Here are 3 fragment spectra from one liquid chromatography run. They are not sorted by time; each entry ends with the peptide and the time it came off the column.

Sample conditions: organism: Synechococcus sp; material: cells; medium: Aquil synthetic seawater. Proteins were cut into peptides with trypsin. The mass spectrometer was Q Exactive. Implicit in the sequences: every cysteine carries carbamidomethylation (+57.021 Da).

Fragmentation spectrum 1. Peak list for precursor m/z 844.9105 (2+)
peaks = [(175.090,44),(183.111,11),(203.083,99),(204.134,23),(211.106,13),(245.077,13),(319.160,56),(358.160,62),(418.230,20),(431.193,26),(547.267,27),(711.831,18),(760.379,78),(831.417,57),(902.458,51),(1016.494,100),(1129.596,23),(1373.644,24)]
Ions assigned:
mz,ion
204.134,y2
319.160,y3
418.230,y4
547.267,y5
760.379,y8
831.417,y9
902.458,y10
1016.494,y11
1373.644,y14
203.083,b2
431.193,b4
175.090,a2
245.077,internal DE
358.160,internal IDE
Possible peptides:
* MAIDEINAAGGVEVDGK (99%)
RT (min): 117.8

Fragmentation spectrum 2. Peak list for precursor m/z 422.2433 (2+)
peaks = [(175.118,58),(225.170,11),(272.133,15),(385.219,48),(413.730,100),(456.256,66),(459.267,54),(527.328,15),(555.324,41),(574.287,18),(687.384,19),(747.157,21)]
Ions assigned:
mz,ion
175.118,y1
459.267,y4
687.384,y6
385.219,b3
456.256,b4
555.324,b5
272.133,y2-NH3
527.328,a5
413.730,precursor-NH3 2+
Possible peptides:
* RLDAVNR (99%)
RT (min): 12.0

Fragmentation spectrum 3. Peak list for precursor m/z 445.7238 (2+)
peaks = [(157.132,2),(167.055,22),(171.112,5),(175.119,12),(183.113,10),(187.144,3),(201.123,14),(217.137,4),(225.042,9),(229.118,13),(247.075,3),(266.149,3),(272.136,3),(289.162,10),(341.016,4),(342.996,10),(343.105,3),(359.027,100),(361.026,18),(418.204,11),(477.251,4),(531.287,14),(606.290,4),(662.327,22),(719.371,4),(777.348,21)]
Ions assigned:
mz,ion
175.119,y1
289.162,y2
418.204,y3
531.287,y4
266.149,y4 2+
662.327,y5
777.348,y6
229.118,b2
272.136,y2-NH3
201.123,a2
Possible peptides:
* LDMIENR (99%)
RT (min): 52.1